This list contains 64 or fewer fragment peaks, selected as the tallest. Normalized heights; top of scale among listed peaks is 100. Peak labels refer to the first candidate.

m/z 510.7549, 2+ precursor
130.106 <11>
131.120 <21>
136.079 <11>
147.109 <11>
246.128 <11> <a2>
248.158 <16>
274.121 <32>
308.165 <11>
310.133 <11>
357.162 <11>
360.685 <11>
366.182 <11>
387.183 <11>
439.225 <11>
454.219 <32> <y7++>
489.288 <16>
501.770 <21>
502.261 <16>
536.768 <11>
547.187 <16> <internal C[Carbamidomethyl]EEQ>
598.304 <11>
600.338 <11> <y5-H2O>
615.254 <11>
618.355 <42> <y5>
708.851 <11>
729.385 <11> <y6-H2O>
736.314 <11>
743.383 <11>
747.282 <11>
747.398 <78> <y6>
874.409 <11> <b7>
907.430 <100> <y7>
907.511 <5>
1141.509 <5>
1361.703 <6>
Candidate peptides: {"LC[Carbamidomethyl]EEQLTK": "very high"}
Molecular formula: C42H73N11O16S
Precursor error: -0.5 ppm
Explained intensity: 49%
Cleavages seen: 4 of 7
Neutral mass: 1019.495 Da
Order taken from the database: E4-T7

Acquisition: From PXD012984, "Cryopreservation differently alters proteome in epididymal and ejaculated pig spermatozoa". Sample organism: Sus scrofa domesticus. Recorded for this sample: material: spermatozoa. Enzymatic digestion was performed using trypsin. Instrument = TripleTOF 5600.